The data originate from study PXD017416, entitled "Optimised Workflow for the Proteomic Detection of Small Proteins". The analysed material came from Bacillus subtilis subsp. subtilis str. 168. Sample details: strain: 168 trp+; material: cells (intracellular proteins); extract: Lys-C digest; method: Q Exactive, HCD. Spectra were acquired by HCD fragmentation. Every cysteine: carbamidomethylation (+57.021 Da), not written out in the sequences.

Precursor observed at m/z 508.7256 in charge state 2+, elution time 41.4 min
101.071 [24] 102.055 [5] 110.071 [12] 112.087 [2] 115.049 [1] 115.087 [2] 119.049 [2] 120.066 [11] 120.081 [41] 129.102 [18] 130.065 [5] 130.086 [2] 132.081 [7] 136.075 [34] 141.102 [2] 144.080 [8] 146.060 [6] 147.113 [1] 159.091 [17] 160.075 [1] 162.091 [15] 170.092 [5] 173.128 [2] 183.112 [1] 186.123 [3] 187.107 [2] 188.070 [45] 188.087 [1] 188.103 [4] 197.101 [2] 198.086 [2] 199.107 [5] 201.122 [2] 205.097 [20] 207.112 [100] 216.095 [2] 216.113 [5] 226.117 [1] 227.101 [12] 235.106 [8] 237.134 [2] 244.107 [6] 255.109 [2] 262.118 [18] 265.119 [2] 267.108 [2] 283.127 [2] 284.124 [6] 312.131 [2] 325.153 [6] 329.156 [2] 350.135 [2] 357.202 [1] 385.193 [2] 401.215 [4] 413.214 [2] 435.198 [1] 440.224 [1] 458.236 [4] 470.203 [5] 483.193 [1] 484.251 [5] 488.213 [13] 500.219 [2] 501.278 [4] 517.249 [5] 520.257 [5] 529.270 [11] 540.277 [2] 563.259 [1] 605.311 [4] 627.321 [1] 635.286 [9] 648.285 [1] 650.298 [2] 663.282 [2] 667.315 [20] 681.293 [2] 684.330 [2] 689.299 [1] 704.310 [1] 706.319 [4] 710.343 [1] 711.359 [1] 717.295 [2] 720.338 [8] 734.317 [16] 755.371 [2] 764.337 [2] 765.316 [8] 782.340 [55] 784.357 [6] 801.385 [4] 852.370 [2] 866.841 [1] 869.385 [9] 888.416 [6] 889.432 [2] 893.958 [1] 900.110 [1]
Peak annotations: y1 120.066 | y2 283.127 | y6 667.315 | y7 782.340 | b2 235.106 | b3 350.135 | b5 563.259 | b7 734.317 | y1-H2O 102.055 | y2-H2O 265.119 | y6-NH3 650.298 | y6-H2O^2 325.153 | y7-H2O 764.337 | y7-NH3 765.316 | b7-NH3 717.295 | a2 207.112 | p-NH3^2 500.219 | int DGR 329.156 | int GRGN 385.193 | imm. R-NH3 112.087 | imm. F 120.081 | imm. Y 136.075
Proposed peptides:
- SFDGRGNYT (95%)
Molecular formula: C43H61N13O16
Precursor mass error: +0.7 ppm
Explained intensity: 44%
Bond coverage: 5 of 8
Protein: Large ribosomal subunit protein uL5 (rplE, P12877)
Organism: Bacillus subtilis
Neutral mass: 1015.437 Da